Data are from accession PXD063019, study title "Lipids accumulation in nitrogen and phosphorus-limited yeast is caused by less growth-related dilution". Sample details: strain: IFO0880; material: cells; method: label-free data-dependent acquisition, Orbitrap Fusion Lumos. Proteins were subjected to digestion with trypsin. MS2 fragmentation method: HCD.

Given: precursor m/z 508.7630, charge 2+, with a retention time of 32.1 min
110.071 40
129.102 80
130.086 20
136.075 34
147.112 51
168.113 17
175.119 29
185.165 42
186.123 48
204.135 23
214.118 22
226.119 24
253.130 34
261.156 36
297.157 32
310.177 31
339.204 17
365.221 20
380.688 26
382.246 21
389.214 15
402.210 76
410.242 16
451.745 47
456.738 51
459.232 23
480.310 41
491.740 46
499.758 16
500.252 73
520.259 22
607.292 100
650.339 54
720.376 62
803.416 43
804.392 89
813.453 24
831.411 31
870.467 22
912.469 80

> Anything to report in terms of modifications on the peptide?
Yes, this peptide carries dehydration on T3.

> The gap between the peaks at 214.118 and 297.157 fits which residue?
Between the peaks lies a gap of 83.039, matching threonine (T) with dehydration, for which the residue mass is 83.037.

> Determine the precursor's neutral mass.
First m/z − 1.00728, then × 2: 1015.511 Da.

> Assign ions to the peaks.
y1 (147.112), y2 (261.156), y3 (389.214), y4 (520.259), y5 (607.292), y6 (720.376), y7 (803.416), y7++ (402.210), y8++ (451.745), b2 (214.118), b3 (297.157), b4 (410.242), y1-H2O (129.102), y1-NH3 (130.086), a2 (186.123), a4 (382.246), prec-H2O++ (499.758), prec-NH3++ (500.252)

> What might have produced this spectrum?
NVT(-h2o)ISMQNK
Match confidence: probable, 90%

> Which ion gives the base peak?
It is y5 at m/z 607.292: the last 5 residues (SMQNK), charge 1+.

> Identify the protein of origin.
26S proteasome regulatory subunit RPN2 (FGENESH: predicted gene_3.233, A0A0K3CFE6, Rhodotorula toruloides), residues 749 to 757; the same sequence is also encoded elsewhere (other genes: 2).

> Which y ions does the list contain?
y1, y2, y3, y4, y5, y6, y7 and y8.